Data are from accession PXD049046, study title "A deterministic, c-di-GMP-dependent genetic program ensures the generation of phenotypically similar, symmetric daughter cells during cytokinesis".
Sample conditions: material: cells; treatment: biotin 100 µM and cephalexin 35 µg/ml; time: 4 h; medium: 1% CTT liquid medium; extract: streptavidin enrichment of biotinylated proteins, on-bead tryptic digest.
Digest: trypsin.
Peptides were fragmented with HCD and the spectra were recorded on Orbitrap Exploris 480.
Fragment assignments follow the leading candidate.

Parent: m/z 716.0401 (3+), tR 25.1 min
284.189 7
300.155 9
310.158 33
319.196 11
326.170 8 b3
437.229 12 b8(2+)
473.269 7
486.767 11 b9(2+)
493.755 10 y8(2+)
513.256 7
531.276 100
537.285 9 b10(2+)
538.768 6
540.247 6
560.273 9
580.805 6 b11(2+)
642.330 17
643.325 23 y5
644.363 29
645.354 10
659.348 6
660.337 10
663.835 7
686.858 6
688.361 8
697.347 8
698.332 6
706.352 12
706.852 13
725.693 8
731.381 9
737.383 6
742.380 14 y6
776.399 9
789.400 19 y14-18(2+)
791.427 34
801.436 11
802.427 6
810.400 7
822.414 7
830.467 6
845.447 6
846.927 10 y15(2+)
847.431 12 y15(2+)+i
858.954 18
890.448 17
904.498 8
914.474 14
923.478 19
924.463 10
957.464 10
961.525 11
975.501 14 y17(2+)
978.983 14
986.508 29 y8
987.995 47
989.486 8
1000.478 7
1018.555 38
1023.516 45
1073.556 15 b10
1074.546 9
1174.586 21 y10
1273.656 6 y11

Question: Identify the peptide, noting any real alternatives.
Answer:
1. PVEKPGHQVTSPFVGTFYR: near certain, 99%

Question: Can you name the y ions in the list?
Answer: y5, y6, y8, y10, y11, y15 and y17.

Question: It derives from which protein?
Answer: Biotin carboxyl carrier protein of acetyl-CoA carboxylase (BHS09_28860, A0AAE6KUQ6), residues 116 to 134; the same sequence is also encoded elsewhere (other genes: 1).

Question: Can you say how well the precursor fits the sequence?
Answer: The computed m/z is 716.0409; the error is therefore -1.0 ppm.

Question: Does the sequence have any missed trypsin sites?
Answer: Missed cleavages: none.